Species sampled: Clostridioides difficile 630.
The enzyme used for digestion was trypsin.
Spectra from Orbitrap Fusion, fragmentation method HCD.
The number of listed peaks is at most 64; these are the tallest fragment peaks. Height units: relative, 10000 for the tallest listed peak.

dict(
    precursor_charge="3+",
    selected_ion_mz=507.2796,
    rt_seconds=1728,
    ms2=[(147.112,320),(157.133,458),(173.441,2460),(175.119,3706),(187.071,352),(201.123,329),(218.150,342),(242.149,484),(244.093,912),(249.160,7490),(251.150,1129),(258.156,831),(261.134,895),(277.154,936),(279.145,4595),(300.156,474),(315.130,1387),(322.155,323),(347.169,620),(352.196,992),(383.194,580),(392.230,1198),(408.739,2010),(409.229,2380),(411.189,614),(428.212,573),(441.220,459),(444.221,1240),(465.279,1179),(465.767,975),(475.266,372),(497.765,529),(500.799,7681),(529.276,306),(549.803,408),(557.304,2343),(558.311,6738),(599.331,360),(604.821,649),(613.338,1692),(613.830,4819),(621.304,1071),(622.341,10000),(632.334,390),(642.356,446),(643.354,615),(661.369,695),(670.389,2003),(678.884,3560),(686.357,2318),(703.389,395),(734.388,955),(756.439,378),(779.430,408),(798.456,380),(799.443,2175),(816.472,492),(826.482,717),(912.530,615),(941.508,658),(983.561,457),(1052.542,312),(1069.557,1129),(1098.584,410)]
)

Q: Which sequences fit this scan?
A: YLQDAIISLRGDR (confidence 0.99)

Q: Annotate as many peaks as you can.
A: y11++ (622.341); y9++ (500.799); a2 (249.160); y10++ (558.311); y11-NH3++ (613.830); y1 (175.119); y12++ (678.884); b6-H2O (686.357); y7++ (408.739); y11-H2O++ (613.338); internal-QDA (315.130); y8++ (465.279); y6++ (352.196); b2 (277.154); internal-QD (244.093); y3 (347.169); y8-NH3 (912.530); internal-LQDA (428.212); y7 (816.472); internal-LQ (242.149); internal-DAI (300.156); y9-NH3 (983.561); y10-NH3 (1098.584); y10-NH3++ (549.803); y6 (703.389); y7-H2O (798.456); y5-NH3 (599.331); internal-DA (187.071); internal-IS (201.123)

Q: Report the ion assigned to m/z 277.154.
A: That peak, m/z 277.154, is b2: the first 2 residues (YL), charge 1+.

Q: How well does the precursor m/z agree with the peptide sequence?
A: Calculated m/z 507.2791 implies an error of +1.0 ppm.

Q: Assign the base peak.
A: Peak at m/z 622.341, assigned y11++: the last 11 residues (QDAIISLRGDR), charge 2+.

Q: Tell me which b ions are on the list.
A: b2.